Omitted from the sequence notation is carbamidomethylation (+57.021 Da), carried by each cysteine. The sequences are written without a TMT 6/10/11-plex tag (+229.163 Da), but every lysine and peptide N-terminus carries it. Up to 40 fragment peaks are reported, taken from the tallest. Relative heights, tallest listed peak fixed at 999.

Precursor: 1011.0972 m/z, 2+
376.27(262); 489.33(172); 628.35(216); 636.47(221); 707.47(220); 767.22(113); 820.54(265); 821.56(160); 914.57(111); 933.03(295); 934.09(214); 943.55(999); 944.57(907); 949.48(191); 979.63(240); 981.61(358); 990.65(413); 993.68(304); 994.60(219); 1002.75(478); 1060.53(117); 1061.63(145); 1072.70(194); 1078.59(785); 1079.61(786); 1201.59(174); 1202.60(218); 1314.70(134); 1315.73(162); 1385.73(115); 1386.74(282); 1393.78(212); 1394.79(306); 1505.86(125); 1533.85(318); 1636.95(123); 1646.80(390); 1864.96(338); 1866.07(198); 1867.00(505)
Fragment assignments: 943.55 (b6), 1078.59 (y7), 820.54 (y5), 376.27 (y1), 636.47 (y3), 707.47 (y4), 628.35 (b3), 1393.78 (y10), 1072.70 (b7), 949.48 (y6), 1201.59 (b8), 489.33 (y2), 821.56 (y5+i), 1061.63 (y7-17), 1314.70 (b9), 1505.86 (y11-17), 1060.53 (y7-18), 1385.73 (b10)
First choice: RIESLN(deam)EEIAFLK
Posterior probability: 99%
Modifications: deamidation on N6 | Explained intensity: 39% | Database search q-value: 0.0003 | Source protein: Desmin (DES, P17661) | Position in protein: 228-240 | Taxon: Homo sapiens | Precursor neutral mass: 2020.180 Da | Stretches of unproven order: R1-E3, S4-N6

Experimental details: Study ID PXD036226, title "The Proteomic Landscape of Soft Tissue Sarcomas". Sample from Homo sapiens. Proteomic profiling of formalin-fixed paraffin-embedded tumour specimens from 321 soft tissue sarcoma patients across 11 histological subtypes, to find molecular subgroups and prognostic signatures. Samples were multiplexed with TMT 11-plex alongside a pooled reference channel and fractionated, so each run holds a mix of patients. Sample details: material: formalin-fixed paraffin-embedded tumour tissue; clinical group: soft tissue sarcoma; mixed: 10 sarcoma patient samples plus pooled reference; fraction: high-pH fraction 04. The digest was prepared with trypsin. Instrument used: Orbitrap Fusion Lumos. Fragmentation used: CID. Expect fragment mass errors of up to 0.5 m/z.